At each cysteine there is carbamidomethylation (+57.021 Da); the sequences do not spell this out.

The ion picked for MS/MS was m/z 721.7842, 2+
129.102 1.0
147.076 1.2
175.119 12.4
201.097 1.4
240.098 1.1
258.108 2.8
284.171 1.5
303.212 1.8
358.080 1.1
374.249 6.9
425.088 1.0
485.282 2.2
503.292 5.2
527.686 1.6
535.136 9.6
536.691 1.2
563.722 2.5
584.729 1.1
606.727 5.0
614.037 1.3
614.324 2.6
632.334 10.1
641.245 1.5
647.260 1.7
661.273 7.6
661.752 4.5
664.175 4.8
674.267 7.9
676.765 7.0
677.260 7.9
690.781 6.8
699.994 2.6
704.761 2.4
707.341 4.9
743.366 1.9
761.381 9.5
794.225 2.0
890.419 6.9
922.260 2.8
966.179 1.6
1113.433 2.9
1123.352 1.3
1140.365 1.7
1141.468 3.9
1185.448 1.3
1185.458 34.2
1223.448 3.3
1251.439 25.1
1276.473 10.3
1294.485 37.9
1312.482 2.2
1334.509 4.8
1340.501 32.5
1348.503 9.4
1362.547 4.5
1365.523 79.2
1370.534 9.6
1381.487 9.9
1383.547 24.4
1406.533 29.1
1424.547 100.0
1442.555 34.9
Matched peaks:
y1+ +R 175.12
y2+ +K 303.21
y3+ +A 374.25
y4+ +E 503.29
y5+ +E 632.33
y6+ +E 761.38
y7+ +E 890.42
y8++ +E[Cation:Fe] 536.69
y9+ +L 1185.46
b2+ +EQ 258.11
b9+ 1140.37
y4-H2O+ 485.28
y5-H2O+ 614.32
y6-H2O+ 743.37
y8-H2O++ 527.69
b2-H2O+ 240.10
b4-H2O+ 535.14
b5-H2O+ 664.18
b7-H2O+ 922.26
b10-NH3+ 1251.44
parent+ 1442.56
internal-LE[Cation:Fe]E 425.09
Call: EQLEEEEEAKR plus an iron(III) ion in place of three protons (+52.911 Da), site not determined
Match probability: 90%
Protein's organism: Mus musculus; Neutral mass: 1441.554 Da

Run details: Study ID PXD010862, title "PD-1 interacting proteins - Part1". The sample material stems from Mus musculus. The sample: material: CD4+ effector T cells; extract: Strep-Tactin affinity purification of PD-1 complexes. Proteins were cut into peptides with trypsin. Note that the instrument was Orbitrap Fusion Lumos. Fragments with a clear isotope pattern were recalculated as singly charged ions.